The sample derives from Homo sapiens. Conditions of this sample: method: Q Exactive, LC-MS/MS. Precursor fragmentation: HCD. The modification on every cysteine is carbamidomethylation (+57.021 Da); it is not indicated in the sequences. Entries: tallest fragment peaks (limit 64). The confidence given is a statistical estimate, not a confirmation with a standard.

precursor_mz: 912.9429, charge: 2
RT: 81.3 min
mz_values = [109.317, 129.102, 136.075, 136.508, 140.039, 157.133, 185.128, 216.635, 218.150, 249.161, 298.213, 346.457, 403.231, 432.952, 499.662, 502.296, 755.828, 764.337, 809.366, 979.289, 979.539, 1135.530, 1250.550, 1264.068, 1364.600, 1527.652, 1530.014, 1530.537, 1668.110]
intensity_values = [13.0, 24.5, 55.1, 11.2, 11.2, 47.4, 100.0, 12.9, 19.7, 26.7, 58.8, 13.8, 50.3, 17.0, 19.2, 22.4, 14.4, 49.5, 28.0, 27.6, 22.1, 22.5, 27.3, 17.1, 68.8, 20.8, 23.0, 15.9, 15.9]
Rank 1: AIIYNN[Deamidated]NEDFQVGQAK, fairly confident; AIIYN[Deamidated]NNEDFQVGQAK, doubtful
Modified residues: deamidation on N6
Monoisotopic mass: 1823.8690 Da
Share of listed intensity explained: 68%
Protein match: Transketolase (TKT, P29401)
Location: 478-493
Species: Homo sapiens
Interpreted peaks (first sequence): y1-18 (129.10), immonium Y (136.08), a2 (157.13), b2 (185.13), y2 (218.15), b3 (298.21), y4 (403.23), y5 (502.30), y13-17^2+ (755.83), y13^2+ (764.34), y10 (1135.53), y11 (1250.55), y12 (1364.60), y13 (1527.65)